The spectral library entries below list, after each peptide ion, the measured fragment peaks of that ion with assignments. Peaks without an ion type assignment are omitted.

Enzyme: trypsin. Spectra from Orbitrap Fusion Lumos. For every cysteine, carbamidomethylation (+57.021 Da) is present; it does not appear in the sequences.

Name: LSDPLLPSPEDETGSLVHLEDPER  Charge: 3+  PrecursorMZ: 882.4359
175.1187	13	y1
183.1489	22	PL-CO internal
185.0915	12	PS internal
211.1436	42	PL internal
213.0860	6	DP internal
227.1027	12	PE internal
324.2269	28	PLL internal
326.1693	14	DPL internal
342.1282	13	PED internal
395.1913	9	b4-H2O
401.2131	100	y3
413.2008	19	b4
498.2918	8	a5
516.2388	13	y4
526.2864	28	b5
639.3681	22	b6
645.2822	11	y5
758.3679	20	y6
895.4243	47	y7
994.4973	11	y8
1251.6240	25	y11
1352.6844	21	y12
1804.8239	9	y16-H2O
1822.8435	89	y16
1891.8676	9	y17-H2O
1909.8737	25	y17
2006.9263	72	y18
Posterior probability: 99%

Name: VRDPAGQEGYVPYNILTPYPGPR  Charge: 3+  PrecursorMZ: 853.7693
120.0807	14	b2-NH3(2+)
136.0754	30	immonium Y
226.1176	21	b4-NH3(2+)
233.1279	26	PY-CO internal
261.1225	19	PY internal
371.2040	7	b3
375.1650	57	PYN internal
409.2197	21	y4-NH3
426.2453	20	y4
488.2480	20	PYNI internal
539.2917	7	b5
686.3606	93	y6
724.3782	7	b7
787.4081	75	y7
844.9453	9	y15-H2O(2+)
900.4920	100	y8
910.4349	44	b9
1013.5735	23	y9
1045.5088	36	a10
1073.4982	64	b10
1127.6182	35	y10
1144.5713	90	b21(2+)
1172.5675	97	b11
1387.7372	94	y12
Posterior probability: 99%

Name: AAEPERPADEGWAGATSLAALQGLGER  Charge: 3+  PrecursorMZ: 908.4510
143.0810	17	b2
159.0913	29	immonium W
175.1186	11	y1
227.1029	8	EP internal
361.1844	19	y3
531.2875	43	y5
642.3212	9	y6-NH3
654.3167	8	b6
655.2964	12	b12(2+)
659.3500	32	y6
666.3178	7	PERPAD internal
690.8110	14	b13(2+)
772.4303	44	y7
843.4713	80	y8
914.5020	100	y9
937.4310	18	b9
1027.5916	35	y10
1066.4757	8	b10
1114.6172	54	y11
1123.4985	38	b11
1215.6766	36	y12
1281.5841	10	a12
1286.6975	6	y13
1309.5721	21	b12
1343.7178	29	y14
1380.6202	22	b13
1414.7573	9	y15
1437.6399	24	b14
Posterior probability: 99%